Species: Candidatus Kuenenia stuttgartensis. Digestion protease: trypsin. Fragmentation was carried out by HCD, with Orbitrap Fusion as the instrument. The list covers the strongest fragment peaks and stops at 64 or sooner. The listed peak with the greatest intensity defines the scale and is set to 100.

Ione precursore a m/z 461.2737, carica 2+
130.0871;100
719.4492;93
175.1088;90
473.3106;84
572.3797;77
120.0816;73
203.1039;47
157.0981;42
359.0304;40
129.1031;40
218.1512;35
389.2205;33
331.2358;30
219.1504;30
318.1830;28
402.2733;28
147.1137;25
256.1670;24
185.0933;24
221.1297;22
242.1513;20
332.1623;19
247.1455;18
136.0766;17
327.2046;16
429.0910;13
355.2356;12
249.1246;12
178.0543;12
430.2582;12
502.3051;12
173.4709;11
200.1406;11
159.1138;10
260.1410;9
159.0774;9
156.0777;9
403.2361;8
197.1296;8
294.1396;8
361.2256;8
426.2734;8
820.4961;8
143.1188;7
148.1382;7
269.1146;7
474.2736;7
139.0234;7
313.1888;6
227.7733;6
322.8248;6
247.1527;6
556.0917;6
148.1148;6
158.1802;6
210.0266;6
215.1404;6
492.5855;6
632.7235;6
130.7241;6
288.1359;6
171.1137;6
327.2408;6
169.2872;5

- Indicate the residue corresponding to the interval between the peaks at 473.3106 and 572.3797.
  The distance between the peaks is 99.0691, which fits the residue mass of valine (V), 99.0684.

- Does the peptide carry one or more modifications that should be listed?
  None to report.

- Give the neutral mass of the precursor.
  The value is 920.533 Da, the product of (m/z − 1.00728) and 2.

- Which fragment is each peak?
  y1+ +K 147.1137, y2+ +A 218.1512, y3+ +L 331.2358, y4+ +A 402.2733, y5+ +A 473.3106, y6+ +V 572.3797, y7+ +F 719.4492, y8+ +T 820.4961, b2+ +TT 203.1039, y1-H2O+ 129.1031, y1-NH3+ 130.0871, y2-H2O+ 200.1406, b2-H2O+ 185.0933, b3-H2O+ 332.1623, a2+ 175.1088, int(VA-CO) 143.1188, int(VA) 171.1137, int(FV-CO) 219.1504, int(TF-CO) 221.1297, int(VAA) 242.1513, int(FV) 247.1455, int(TF) 249.1246, int(AAL) 256.1670, int(FVA) 318.1830, int(AALA) 327.2046, int(VAAL) 355.2356, int(FVAA) 389.2205, imm. F 120.0816

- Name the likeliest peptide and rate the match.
  TTFVAALAK (0.99)

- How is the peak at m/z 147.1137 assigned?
  m/z 147.1137 is assigned as y1+, that is, the last residue (K), charge 1+.

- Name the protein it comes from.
  Carbon monoxide dehydrogenase accessory protein CooC (cooC, A0A2C9CE12, Kuenenia stuttgartiensis), residues 14 to 22.